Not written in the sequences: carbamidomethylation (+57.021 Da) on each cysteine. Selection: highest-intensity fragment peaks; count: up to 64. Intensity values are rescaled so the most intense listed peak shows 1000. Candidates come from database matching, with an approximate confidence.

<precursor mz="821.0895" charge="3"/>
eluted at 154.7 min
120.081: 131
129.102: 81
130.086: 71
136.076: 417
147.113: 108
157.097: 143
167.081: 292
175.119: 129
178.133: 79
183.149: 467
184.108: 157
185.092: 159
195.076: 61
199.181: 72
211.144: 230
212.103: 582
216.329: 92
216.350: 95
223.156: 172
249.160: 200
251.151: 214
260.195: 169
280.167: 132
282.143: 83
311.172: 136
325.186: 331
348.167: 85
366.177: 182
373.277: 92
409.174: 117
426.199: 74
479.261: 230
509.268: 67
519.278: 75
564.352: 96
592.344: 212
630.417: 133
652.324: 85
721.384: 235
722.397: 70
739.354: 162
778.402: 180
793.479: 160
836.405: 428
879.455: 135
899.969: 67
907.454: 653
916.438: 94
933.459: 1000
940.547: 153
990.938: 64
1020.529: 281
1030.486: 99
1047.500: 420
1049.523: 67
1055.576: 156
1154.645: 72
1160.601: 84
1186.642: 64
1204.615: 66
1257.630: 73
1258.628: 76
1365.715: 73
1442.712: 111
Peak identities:
175.119 y1 +R
652.324 y5
739.354 y6 +S
836.405 y7 +P
933.459 y8 +P
1047.500 y9 +N
1160.601 y10 +I
1257.630 y11 +P
251.151 b2 +HI
366.177 b3 +D
479.261 b4 +L
592.344 b5 +L
721.384 b6 +E
778.402 b7 +G
907.454 b8 +E
1020.529 b9 +L
1204.615 b11 +PS
916.438 y8-NH3
1030.486 y9-NH3
348.167 b3-H2O
223.156 a2
564.352 a5
879.455 a8
157.097 int(PS-CO)
167.081 int(PS-H2O)
183.149 int(LP-CO)
184.108 int(NP-CO)
185.092 int(PS)
211.144 int(LP)
212.103 int(NP)
282.143 int(PSP)
325.186 int(PIN)
509.268 int(PSPIN)
120.081 imm. F
1258.628 y11 iso1
Candidate sequences:
  HIDLLEGELPSPINPPSGCIFR | confident
Modified residues: only the fixed ones; Elemental formula: C110H173N29O33S; Calculated mass: 2460.2471 Da; Share of listed intensity explained: 71%; From protein: Oligopeptide ABC transporter, ATP-binding protein (oppF, B4EXA6); Location: 281-302; Protein's organism: Proteus mirabilis
Likely also present: LYPNVDFYSGIILK (2+), giving y1 147.113, y2 260.195, y3 373.277, y6 630.417, y7 793.479, y8 940.547, y9 1055.576, y10 1154.645

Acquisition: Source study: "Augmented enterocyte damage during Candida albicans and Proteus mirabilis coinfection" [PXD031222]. The study covers Candida albicans and Proteus mirabilis HI4320. Experimental condition: strain: HI4320; medium: KBM cell culture medium; treatment: none (unconditioned medium); time: 5 h. Digest: trypsin. Instrument = Q Exactive HF.